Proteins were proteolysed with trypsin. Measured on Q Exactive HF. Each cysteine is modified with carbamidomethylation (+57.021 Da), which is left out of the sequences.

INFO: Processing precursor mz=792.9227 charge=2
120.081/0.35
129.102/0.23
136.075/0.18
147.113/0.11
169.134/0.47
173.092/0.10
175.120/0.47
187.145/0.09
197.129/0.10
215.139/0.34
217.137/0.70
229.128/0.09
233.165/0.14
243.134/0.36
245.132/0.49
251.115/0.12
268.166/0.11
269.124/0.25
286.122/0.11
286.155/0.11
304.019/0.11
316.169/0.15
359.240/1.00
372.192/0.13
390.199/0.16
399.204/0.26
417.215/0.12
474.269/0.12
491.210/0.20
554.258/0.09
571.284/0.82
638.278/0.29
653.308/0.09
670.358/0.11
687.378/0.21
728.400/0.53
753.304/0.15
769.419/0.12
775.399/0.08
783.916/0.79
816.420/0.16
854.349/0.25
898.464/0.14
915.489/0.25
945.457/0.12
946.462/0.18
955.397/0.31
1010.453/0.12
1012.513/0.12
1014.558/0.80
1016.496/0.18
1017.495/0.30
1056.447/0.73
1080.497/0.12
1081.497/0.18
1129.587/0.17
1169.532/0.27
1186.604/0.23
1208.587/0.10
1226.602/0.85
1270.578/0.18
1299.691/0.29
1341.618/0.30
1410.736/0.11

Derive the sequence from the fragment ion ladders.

The 2+ precursor at m/z 792.9227 corresponds to a neutral mass of 1583.831 Da.

Stepping through the y ions from the C-terminus, beginning from water plus a proton (19.018):
y1 175.120: +156.102 = R
y3 359.240: +184.120 = a mass that would fit A + L/I
y4 474.269: +115.029 = D
y6 687.378: +213.109 = a mass that would fit G + R, or N + V
y7 816.420: +129.042 = E
y8 915.489: +99.069 = V
y9 1014.558: +99.069 = V
y10 1129.587: +115.029 = D
y11 1186.604: +57.017 = G
y12 1299.691: +113.087 = L/I
How far from the last y ion to MH+? 285.15 = a mass that would fit E + R, or V + W

b ions read from the N-terminal end; the starting point is a proton (1.007):
b2 286.155: +285.148 = a mass that would fit E + R, or V + W
b 571.284: +285.129 = a mass that would fit E + R, or V + W
b 670.358: +99.074 = V
b 769.419: +99.061 = V
b 898.464: +129.045 = E
b 1012.513: +114.049 = N
b 1226.602: +214.089 = a mass that would fit D + V
b 1410.736: +184.134 = a mass that would fit A + L/I
Interval from the last b ion to the full peptide (MH+ less H2O): 156.09 = R

From b 1012.513, y 474.269 and the neutral mass: 99.06 = V

These singly charged ions give only part of the sequence: [285.148]LGDVVENVD[184.134]R. L is written for L/I.

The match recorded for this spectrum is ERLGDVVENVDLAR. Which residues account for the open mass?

The gap of 285.148 is ER, calculated 285.144.
The gap of 184.134 is LA, calculated 184.121.
Peptide mass: 1583.827 Da (calculated).

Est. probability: 99%
Assigned peaks: [(175.12, "y1"), (229.13, "y2-NH3"), (269.12, "b2-NH3"), (286.16, "b2"), (359.24, "y3"), (474.27, "y4"), (554.26, "b5-NH3"), (571.28, "b5"), (670.36, "b6"), (687.38, "y6"), (728.40, "y13^2"), (769.42, "b7"), (783.92, "precursor-H2O^2"), (816.42, "y7"), (898.46, "b8"), (915.49, "y8"), (1012.51, "b9"), (1014.56, "y9"), (1129.59, "y10"), (1186.60, "y11"), (1208.59, "b11-H2O"), (1226.60, "b11"), (1299.69, "y12"), (1410.74, "b13")]